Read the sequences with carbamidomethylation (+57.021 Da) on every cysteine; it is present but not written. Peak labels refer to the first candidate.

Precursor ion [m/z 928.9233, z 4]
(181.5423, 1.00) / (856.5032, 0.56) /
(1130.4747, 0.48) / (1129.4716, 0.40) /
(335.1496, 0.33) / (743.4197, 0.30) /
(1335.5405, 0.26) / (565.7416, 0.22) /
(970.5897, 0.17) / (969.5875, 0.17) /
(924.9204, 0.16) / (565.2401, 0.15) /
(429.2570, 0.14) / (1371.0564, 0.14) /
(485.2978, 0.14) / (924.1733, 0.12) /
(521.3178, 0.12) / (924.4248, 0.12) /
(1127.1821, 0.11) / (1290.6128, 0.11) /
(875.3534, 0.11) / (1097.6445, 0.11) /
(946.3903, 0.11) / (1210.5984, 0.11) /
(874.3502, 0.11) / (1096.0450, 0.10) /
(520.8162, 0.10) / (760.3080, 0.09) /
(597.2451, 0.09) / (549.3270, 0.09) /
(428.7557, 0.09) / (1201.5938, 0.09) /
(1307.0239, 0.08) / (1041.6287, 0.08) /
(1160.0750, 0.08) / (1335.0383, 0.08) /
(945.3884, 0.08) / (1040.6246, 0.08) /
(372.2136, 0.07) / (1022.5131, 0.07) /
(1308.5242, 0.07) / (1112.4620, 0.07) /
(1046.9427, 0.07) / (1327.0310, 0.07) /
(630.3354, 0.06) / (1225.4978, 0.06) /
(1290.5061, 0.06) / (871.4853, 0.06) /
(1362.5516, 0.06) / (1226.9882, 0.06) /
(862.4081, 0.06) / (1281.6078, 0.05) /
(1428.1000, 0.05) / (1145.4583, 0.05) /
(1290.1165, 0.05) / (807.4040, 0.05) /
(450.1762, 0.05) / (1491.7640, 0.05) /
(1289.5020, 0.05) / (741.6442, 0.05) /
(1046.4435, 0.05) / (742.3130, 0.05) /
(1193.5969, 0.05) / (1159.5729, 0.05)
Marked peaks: -
Interpretation: unknown

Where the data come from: This sample is of Homo sapiens origin. Recorded for this sample: strain: HCT116; material: cells; genotype: RPN11 biotin-TEV tagged knock-in; treatment: in situ SDA UV crosslinking. Digestion of the proteins employed trypsin. For these measurements the instrument was Orbitrap Eclipse.